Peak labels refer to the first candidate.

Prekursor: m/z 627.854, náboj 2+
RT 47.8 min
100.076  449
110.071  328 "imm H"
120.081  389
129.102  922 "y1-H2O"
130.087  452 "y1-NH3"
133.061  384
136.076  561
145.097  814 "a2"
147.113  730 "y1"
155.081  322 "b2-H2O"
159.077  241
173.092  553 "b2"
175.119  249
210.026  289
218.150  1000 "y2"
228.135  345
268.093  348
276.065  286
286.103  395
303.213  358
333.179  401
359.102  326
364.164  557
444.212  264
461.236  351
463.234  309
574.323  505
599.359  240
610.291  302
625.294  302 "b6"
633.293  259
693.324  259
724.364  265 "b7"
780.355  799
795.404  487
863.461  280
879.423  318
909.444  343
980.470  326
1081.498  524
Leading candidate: ATSEHVVLTVAK
Match probability: 0.90
Formula: C55H95N15O18; Source protein: PDZ domain-containing protein (DPMN_134996, A0A9D4G331)

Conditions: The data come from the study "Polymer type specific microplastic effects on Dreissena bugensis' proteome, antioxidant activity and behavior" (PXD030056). The sample is from Dreissena rostriformis bugensis. Conditions of this sample: material: digestive gland. The proteins had been digested by trypsin. Recorded on Q Exactive HF-X.